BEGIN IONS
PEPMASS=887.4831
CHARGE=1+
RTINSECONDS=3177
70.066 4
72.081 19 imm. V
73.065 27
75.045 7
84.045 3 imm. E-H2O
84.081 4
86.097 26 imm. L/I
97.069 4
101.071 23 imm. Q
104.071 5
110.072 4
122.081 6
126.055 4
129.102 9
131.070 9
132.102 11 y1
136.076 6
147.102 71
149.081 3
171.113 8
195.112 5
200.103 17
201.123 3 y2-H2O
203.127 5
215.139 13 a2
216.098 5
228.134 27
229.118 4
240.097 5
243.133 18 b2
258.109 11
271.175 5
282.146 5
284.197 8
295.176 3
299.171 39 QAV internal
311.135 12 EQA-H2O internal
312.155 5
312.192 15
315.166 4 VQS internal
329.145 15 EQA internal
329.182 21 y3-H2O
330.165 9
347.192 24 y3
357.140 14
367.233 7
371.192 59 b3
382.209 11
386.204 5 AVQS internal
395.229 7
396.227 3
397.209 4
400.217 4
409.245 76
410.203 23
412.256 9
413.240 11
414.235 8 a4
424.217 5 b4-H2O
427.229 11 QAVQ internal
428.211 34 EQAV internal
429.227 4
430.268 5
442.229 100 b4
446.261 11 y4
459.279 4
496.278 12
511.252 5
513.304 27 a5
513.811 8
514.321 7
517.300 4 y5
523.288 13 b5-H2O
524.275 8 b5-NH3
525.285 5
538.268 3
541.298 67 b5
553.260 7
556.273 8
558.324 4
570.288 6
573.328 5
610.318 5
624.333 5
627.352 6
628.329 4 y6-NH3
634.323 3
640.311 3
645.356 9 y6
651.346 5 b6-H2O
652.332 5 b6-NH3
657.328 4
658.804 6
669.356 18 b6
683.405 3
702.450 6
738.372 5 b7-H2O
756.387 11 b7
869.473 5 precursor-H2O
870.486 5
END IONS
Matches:
* IEQAVQSL - 99%
Molecular formula: C38H66N10O14
Intensity explained: 52%
Bond coverage: 6 of 7
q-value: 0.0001
Protein: Actin-related protein 2/3 complex subunit 5-like protein (ARPC5L, Q9BPX5)
Position in protein: 93-100
Residues whose order the peaks leave open: I1-E2

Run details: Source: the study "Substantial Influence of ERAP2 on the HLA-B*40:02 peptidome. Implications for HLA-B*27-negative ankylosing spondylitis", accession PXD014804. Organism of origin: Homo sapiens. The sample: strain: HMy2.C1R transfected with HLA-B*40:02; material: B lymphoblastoid cells; extract: HLA class I-bound peptides (W6/32 immunoaffinity, acid elution). The peptides went into the measurement without being digested by a protease. Instrument: Q Exactive (fragmentation by HCD).